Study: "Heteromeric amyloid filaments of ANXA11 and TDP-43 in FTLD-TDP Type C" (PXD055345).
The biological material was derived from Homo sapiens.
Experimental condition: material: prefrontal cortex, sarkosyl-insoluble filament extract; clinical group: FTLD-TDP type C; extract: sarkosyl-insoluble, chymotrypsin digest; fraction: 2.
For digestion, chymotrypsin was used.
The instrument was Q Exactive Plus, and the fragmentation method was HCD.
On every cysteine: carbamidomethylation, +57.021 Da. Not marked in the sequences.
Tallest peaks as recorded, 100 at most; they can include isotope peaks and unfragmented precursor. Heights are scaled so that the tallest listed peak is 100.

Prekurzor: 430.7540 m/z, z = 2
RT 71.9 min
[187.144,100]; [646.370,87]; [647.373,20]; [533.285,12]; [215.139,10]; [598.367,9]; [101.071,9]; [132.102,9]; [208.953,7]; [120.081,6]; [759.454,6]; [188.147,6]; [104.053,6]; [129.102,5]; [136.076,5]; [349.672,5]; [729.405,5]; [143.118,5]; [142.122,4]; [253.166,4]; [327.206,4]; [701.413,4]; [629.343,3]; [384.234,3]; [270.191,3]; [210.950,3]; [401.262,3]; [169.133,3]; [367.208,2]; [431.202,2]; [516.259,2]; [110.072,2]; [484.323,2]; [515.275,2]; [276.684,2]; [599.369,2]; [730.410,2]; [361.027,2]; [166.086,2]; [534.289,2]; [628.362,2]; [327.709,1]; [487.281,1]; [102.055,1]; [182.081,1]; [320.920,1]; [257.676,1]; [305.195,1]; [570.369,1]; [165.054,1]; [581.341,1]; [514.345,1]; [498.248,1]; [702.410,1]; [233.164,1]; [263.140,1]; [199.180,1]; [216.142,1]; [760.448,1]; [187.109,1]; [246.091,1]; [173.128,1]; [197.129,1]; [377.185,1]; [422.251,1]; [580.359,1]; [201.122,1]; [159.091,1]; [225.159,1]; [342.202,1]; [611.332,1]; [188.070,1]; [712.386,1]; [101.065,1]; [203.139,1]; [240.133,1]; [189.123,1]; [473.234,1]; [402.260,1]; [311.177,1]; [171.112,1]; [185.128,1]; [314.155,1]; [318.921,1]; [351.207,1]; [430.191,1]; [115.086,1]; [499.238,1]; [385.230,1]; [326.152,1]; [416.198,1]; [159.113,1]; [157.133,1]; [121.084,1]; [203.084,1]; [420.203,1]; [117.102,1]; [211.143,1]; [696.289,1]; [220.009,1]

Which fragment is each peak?
immonium M = 104.053, y1 = 132.102, a2 = 187.144, a2+i = 188.147, b2-18 = 197.129, b2 = 215.139, b2+i = 216.142, int(NM) = 246.091, y2 = 263.140, int(LR) = 270.191, y3 = 377.185, int(LRN) = 384.234, b4 = 484.323, y4-18 = 515.275, y4-17 = 516.259, y4 = 533.285, y4+i = 534.289, a5 = 570.369, b5-18 = 580.359, b5-17 = 581.341, b5 = 598.367, b5+i = 599.369, y5-17 = 629.343, y5 = 646.370, y5+i = 647.373, a6 = 701.413, a6+i = 702.410, b6-17 = 712.386, b6 = 729.405, b6+i = 730.410, y6 = 759.454

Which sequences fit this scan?
TILRNML
Confidence: 99%
Also possible: none